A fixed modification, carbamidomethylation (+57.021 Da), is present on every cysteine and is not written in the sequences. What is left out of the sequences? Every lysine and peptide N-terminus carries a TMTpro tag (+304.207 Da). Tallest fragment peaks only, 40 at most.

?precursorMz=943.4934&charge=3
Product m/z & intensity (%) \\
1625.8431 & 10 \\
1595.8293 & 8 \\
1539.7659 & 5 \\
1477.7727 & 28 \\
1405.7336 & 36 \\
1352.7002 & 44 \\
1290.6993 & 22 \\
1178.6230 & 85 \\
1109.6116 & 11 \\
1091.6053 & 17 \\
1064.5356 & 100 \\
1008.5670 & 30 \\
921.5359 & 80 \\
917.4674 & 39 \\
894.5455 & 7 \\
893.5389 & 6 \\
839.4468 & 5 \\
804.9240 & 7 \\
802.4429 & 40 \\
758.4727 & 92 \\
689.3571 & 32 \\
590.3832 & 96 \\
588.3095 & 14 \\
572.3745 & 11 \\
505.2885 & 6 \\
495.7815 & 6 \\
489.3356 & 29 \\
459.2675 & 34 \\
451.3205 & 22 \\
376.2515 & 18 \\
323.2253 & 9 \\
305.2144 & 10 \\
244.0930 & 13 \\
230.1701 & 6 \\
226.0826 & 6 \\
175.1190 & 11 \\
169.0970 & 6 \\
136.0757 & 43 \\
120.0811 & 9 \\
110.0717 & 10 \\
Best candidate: AITPAYSTNEADIIFDITEGNLR
Confidence: firm
Other contenders: n/a
Modified residues: only the fixed ones
Chemical formula: C119[13C]7H199N29[15N]2O42
Mass error: +0.7 ppm
Intensity explained: 80%
Backbone bonds with an ion: 17 of 22
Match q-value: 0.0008
Organism: Python bivittatus
Measured neutral mass: 2827.458 Da
Order not fixed by the main ion series: P4-A5, N9-E10, G20-L22
Fragment matches: 175.1190 (y1) | 459.2675 (y4) | 588.3095 (y5) | 689.3571 (y6) | 802.4429 (y7) | 917.4674 (y8) | 1064.5356 (y9) | 1290.6993 (y11) | 1405.7336 (y12) | 376.2515 (b1) | 489.3356 (b2) | 590.3832 (b3) | 758.4727 (b5) | 921.5359 (b6) | 1008.5670 (b7) | 1109.6116 (b8) | 1352.7002 (b10) | 572.3745 (b3-H2O) | 1091.6053 (b8-H2O) | 893.5389 (a6) | 169.0970 (int. PA) | 226.0826 (int. NE-H2O) | 244.0930 (int. NE) | 120.0811 (imm. F) | 136.0757 (imm. Y) | 305.2144 (intact tag)

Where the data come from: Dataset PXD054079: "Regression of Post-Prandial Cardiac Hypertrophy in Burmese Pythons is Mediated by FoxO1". The sample was obtained from Python bivittatus. Recorded for this sample: material: heart ventricle tissue; mixed: pooled feeding timepoints (TMT multiplex). The proteins had been digested by trypsin. The measurements were made on Q Exactive HF-X. The software merged each recognised isotope cluster into one peak at charge 1.